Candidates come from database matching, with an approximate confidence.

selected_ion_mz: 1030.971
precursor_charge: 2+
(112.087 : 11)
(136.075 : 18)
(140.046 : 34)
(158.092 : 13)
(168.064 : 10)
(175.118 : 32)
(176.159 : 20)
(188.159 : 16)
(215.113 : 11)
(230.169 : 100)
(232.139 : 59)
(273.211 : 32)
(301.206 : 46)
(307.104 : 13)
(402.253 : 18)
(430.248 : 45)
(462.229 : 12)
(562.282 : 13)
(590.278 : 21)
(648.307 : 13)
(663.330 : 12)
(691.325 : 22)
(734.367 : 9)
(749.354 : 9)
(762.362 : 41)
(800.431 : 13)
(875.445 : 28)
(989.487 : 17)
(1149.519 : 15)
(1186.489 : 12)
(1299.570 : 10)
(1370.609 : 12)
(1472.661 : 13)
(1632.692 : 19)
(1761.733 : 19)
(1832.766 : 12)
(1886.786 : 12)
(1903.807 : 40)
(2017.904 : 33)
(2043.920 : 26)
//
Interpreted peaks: 230.169 [intact tag]; 232.139 [y2]; 301.206 [b1]; 430.248 [b2]; 762.362 [b5]; 175.118 [y1]; 273.211 [a1]; 875.445 [b6]; 691.325 [b4]; 590.278 [b3]; 402.253 [a2]; 136.075 [imm Y]; 989.487 [b7]; 1149.519 [b8]; 158.092 [y1-17]; 648.307 [y5]; 562.282 [a3]; 462.229 [y4]; 1186.489 [y9]; 663.330 [a4]; 1370.609 [y11]; 112.087 [imm R-17]; 215.113 [y2-17]; 1299.570 [y10]; 749.354 [y6]; 734.367 [a5]
Call: [TMT6plex]-AEC[Carbamidomethyl]TALNC[Carbamidomethyl]YTWTEGR, 99%
Modifications: a TMT 6/10/11-plex tag on the N-terminus, carbamidomethylation on C3 and carbamidomethylation on C8
Molecular formula: C84[13C]4H134N23[15N]O29S2
Calculated mass: 2059.9295 Da
Explained intensity: 69%
Cleavages seen: 13 of 14
From protein: Malic enzyme (NEMVEDRAFT_v1g173675, A7SRZ0)
Protein positions: 415-429
Order not fixed by the main ion series: T12-E13

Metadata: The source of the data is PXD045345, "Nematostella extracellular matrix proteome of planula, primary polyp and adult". Taxon: Nematostella vectensis. Conditions of this sample: material: decellularized mesoglea (extracellular matrix). The protein sample was treated with trypsin for digestion. The measurements were made on Q Exactive.